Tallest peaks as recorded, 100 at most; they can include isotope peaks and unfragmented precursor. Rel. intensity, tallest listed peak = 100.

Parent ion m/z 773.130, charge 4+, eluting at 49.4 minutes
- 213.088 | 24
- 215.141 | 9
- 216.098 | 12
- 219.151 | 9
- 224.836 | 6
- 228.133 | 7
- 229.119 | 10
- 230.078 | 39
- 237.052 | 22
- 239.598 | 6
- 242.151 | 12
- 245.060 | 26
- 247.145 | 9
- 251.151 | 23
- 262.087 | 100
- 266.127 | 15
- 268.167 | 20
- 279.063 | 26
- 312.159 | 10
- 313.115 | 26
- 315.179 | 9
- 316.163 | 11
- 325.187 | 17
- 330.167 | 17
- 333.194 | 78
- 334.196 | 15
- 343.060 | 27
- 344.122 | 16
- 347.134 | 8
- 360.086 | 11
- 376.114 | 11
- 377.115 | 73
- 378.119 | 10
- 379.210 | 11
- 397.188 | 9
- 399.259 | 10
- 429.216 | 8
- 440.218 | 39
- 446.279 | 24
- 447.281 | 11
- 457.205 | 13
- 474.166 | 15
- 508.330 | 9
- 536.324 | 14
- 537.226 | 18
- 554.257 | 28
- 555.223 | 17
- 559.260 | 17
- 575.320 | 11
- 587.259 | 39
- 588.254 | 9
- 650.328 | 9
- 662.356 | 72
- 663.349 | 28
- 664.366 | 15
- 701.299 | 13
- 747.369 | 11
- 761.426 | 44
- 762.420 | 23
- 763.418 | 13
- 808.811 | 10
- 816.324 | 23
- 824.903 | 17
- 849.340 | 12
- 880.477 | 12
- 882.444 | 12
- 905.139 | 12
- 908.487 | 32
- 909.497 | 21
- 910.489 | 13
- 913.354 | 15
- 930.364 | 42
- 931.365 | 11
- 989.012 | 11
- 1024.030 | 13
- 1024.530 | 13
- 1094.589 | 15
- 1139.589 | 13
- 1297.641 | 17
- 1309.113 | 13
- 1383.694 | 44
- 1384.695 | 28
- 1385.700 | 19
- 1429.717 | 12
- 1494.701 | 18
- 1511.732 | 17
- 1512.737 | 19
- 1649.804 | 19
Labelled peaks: y2 (333.194) | y3 (446.279) | y4 (575.320) | y5 (662.356) | y6 (761.426) | y7 (908.487) | y8 (1094.589) | y11 (1383.694) | y12 (1511.732) | y13++ (824.903) | y17++ (1024.030) | y23+++ (905.139) | b2 (262.087) | b3 (377.115) | b4 (474.166) | b5 (587.259) | b6 (701.299) | b7 (816.324) | b8 (930.364) | y2-NH3 (316.163) | y12-NH3 (1494.701) | y12-H2O++ (747.369) | b2-NH3 (245.060) | b3-CH4SO (313.115) | b3-NH3 (360.086) | b8-NH3 (913.354) | a5 (559.260) | int DP (213.088) | int TL (215.141) | int QS (216.098) | int FV-CO (219.151) | int LN (228.133) | int ND (230.078) | int FV (247.145) | int LH (251.151) | int HQ (266.127) | int SEL-H2O (312.159) | int PLN (325.187) | int SEL (330.167) | int NDN (344.122) | int LHQ (379.210) | int IATL (399.259) | int ELW (429.216) | int DPLN (440.218) | int LNDN (457.205) | int PLNDN (554.257) | y2 isotope (334.196) | b3 isotope (378.119) | y3 isotope (447.281) | y7 isotope (909.497) | b8 isotope (931.365) | y17++ isotope (1024.530) | y11 isotope (1384.695) | y11 2nd isotope (1385.700) | y12 isotope (1512.737)
Peptide call: NM[+15.9949]DPLNDNIATLLHQSSDK[+58.0055]FVSELWK
Posterior probability: 0.75
Neutral mass: 3088.491 Da

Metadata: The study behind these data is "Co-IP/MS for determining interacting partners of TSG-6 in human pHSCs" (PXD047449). The sample comes from Homo sapiens. enzyme=trypsin. Mass spectrometer: Orbitrap Fusion. Fragmentation method: HCD.